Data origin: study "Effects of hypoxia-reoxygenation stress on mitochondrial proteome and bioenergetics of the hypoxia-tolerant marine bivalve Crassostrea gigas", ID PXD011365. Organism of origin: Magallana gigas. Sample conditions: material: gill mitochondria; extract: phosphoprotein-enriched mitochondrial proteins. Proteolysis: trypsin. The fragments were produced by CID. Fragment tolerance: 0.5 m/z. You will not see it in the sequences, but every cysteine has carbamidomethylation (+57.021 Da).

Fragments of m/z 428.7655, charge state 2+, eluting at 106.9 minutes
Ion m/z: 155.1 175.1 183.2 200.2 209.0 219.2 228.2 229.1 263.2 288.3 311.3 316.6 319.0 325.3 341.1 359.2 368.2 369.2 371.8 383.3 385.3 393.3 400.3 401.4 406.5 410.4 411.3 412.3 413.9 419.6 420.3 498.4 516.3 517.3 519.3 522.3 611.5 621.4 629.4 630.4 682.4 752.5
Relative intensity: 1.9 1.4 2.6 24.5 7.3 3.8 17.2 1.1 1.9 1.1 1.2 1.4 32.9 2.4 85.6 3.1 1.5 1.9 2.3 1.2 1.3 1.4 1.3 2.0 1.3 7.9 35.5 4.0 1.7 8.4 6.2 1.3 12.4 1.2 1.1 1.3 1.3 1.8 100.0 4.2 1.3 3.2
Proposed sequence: NIIDLIR, 90%
Theoretical neutral mass: 855.5178 Da | Precursor error: -1.6 ppm | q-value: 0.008 | Neutral mass: 855.516 Da | Residues the ladder does not order: L5-R7
Matched peaks: {"629.4": "y5", "341.1": "b3", "200.2": "a2", "228.2": "b2", "516.3": "y4", "419.6": "precursor-H2O 2+", "630.4": "y5 iso1", "371.8": "y6 2+", "401.4": "y3", "517.3": "y4 iso1"}